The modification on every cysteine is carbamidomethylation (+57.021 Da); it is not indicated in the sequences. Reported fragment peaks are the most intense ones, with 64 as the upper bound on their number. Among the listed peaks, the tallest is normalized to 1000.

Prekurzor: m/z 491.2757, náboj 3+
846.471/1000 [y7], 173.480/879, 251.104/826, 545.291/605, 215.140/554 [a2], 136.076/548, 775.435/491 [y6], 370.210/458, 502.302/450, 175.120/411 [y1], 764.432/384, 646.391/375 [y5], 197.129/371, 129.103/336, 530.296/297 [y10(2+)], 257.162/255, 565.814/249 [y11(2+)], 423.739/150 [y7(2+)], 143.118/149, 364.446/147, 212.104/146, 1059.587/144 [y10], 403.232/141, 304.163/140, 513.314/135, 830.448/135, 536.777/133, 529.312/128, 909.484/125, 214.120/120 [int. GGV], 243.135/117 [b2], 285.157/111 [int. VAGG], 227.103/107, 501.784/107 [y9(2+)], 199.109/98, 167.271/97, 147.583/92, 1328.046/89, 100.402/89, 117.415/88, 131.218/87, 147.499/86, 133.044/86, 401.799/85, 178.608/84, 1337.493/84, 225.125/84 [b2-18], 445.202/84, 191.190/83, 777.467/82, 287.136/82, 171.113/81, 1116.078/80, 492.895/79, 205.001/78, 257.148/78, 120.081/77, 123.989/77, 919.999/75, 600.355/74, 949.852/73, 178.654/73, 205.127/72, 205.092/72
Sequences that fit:
#1 ELVAGGVAETEIKR (prob. 99%)
Modified residues: none
Chemical formula: C63H110N18O22
Protein: Sensory box protein (DVU_2590, Q728L3)
Protein's organism: Nitratidesulfovibrio vulgaris

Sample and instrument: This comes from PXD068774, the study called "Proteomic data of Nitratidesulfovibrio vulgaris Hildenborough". Sample: Nitratidesulfovibrio vulgaris str. Hildenborough. Conditions of this sample: strain: Hildenborough DSM 644; material: whole cell pellet; treatment: no sulfamethoxazole; dose: 0 µM; medium: hydrogen, acetate, sulfate; time: day 31, late stationary phase; extract: tryptic digest of crude extract. The digesting enzyme was trypsin. Instrument: Orbitrap Fusion, HCD.